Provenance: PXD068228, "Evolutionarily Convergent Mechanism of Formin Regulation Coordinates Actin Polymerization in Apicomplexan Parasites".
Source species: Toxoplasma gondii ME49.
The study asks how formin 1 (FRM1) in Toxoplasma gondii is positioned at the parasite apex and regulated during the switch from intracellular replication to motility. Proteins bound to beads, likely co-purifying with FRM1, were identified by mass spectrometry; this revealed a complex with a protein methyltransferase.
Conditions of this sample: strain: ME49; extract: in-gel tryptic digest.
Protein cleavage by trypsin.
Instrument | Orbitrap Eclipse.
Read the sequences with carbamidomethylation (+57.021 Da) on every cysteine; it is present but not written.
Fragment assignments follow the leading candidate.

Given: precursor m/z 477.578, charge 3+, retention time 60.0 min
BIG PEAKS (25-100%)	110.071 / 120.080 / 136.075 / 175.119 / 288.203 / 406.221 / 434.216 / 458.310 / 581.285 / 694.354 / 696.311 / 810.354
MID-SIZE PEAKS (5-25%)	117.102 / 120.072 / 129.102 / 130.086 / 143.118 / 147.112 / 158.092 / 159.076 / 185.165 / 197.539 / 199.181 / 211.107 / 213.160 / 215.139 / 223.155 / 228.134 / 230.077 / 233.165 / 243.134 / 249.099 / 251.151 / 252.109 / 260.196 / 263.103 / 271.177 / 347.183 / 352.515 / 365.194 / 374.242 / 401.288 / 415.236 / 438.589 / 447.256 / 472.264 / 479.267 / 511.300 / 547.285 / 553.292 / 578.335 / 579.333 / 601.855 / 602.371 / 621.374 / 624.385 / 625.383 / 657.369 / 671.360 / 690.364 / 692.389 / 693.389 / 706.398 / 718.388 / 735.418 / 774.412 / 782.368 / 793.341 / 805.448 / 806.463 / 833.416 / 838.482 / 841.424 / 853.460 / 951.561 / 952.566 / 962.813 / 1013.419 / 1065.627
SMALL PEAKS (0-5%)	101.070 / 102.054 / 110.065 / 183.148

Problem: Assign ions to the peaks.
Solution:
  120.080 immonium F
  136.075 immonium Y
  158.092 y1-NH3
  175.119 y1
  230.077 int. DN
  263.103 int. FD
  271.177 y2-NH3
  288.203 y2
  401.288 y3
  406.221 a4
  434.216 b4
  458.310 y4
  553.292 a5
  581.285 b5
  621.374 y5
  696.311 b6
  718.388 y6-NH3
  735.418 y6
  810.354 b7
  833.416 y7-NH3
  1013.419 b9-NH3

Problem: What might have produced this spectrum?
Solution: RGGYFDNYGIIR [firm, 99%]